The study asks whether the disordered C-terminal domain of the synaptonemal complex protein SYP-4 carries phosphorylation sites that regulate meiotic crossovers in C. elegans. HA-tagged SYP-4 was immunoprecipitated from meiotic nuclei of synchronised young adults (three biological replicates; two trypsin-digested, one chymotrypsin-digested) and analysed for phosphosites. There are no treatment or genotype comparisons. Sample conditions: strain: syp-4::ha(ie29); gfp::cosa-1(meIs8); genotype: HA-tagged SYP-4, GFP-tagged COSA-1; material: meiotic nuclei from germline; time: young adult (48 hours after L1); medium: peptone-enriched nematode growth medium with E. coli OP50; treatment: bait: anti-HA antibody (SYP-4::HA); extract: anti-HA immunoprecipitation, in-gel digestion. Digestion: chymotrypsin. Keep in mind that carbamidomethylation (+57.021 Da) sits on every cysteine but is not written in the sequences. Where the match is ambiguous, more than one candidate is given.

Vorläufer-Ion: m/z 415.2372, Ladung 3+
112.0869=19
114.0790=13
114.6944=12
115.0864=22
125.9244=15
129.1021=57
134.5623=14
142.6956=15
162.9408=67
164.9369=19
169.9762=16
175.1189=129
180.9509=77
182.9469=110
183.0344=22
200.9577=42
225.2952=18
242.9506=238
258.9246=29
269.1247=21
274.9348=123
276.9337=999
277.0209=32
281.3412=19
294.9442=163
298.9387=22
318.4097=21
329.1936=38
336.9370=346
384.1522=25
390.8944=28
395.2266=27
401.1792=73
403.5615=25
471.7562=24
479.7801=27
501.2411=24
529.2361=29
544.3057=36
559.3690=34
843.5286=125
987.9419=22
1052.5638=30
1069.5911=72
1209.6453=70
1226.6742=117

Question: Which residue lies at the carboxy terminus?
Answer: That is arginine (R).

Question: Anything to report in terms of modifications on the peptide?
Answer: None to report.

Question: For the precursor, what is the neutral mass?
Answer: 1242.690 Da, which is the difference m/z − 1.00728 multiplied by 3.

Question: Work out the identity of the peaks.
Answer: 175.1189 -> y1 | 559.3690 -> y5 | 843.5286 -> y8 | 479.7801 -> y9^2 | 544.3057 -> y10^2 | 401.1792 -> b3 | 529.2361 -> b5 | 1069.5911 -> b10 | 269.1247 -> b2-NH3 | 384.1522 -> b3-NH3 | 1052.5638 -> b10-NH3 | 501.2411 -> a5 | 112.0869 -> imm. R-NH3

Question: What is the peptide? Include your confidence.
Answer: REDGARGKAKR
Chance of being right: 99%

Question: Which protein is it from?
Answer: Transmembrane protein (CELE_F13D12.5, Q19393), residues 132 to 142.